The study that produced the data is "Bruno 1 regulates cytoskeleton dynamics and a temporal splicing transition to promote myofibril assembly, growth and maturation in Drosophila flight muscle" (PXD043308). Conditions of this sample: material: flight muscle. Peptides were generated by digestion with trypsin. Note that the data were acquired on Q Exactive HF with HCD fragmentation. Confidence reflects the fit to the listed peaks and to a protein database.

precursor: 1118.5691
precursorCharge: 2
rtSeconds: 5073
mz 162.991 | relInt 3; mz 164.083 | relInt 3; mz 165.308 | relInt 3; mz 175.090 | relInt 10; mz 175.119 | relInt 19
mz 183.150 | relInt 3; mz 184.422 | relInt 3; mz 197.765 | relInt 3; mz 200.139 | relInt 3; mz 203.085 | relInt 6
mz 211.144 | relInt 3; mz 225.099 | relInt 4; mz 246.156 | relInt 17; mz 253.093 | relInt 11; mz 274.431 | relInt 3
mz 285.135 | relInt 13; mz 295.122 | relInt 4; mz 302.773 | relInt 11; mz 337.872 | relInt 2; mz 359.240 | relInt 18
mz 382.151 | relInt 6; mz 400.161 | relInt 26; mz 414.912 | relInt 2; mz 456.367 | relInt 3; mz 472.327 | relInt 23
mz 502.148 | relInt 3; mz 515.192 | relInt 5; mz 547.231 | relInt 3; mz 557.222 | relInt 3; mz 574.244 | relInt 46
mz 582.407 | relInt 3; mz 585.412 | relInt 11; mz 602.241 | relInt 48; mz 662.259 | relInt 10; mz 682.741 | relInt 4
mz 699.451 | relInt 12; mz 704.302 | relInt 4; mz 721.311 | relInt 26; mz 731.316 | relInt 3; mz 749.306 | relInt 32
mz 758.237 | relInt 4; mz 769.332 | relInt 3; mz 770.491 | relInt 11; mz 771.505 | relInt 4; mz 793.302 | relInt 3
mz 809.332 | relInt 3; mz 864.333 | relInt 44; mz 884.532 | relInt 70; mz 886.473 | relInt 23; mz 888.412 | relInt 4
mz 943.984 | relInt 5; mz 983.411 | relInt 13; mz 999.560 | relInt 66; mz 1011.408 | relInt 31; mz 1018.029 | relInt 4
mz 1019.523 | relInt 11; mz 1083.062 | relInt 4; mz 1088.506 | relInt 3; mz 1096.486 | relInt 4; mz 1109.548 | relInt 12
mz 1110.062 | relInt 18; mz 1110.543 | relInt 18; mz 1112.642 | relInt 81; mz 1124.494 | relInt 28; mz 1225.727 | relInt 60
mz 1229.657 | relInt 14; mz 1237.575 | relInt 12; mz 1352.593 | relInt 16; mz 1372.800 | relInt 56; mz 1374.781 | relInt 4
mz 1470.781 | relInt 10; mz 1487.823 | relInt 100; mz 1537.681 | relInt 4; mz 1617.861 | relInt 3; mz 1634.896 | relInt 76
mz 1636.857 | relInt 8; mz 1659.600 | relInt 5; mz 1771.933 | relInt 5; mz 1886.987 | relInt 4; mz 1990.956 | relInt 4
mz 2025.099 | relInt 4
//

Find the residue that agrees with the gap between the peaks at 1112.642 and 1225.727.
The residue mass of leucine or isoleucine (L/I) is 113.084, which matches the gap of 113.085.

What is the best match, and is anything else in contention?
AMFDHFDFLLDNANILLAR
Certainty: 0.99

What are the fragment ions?
y13	1487.82
y10	1112.64
y14	1634.90
y8	884.53
y9	999.56
y11	1225.73
y12	1372.80
b5	602.24
a5	574.24
b7	864.33
b6	749.31
b8	1011.41
b9	1124.49
a6	721.31
internal FDH	400.16
y15²⁺	886.47
y4	472.33
y1	175.12
prec-NH3²⁺	1110.06
y3	359.24
y2	246.16
b11	1352.59
a8	983.41
internal HF	285.14
y6	699.45
b10	1237.58
prec-H2O²⁺	1109.55
y5	585.41
y7	770.49
internal DH	253.09
y13-NH3	1470.78
a2	175.09
b2	203.09
y15	1771.93
y16²⁺	943.98
internal DHFD	515.19
y16	1886.99
internal DH-CO	225.10
a9	1096.49
y18²⁺	1083.06
b13	1537.68
b17	1990.96
y14-NH3	1617.86
internal FDHF	547.23
b13²⁺	769.33

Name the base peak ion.
At m/z 1487.823 the ion is y13, which denotes the last 13 residues (DFLLDNANILLAR), charge 1+.

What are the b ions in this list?
b2, b5, b6, b7, b8, b9, b10, b11, b13 and b17.

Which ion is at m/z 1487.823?
mz=1487.823; ion=y13; description=the last 13 residues (DFLLDNANILLAR), charge 1+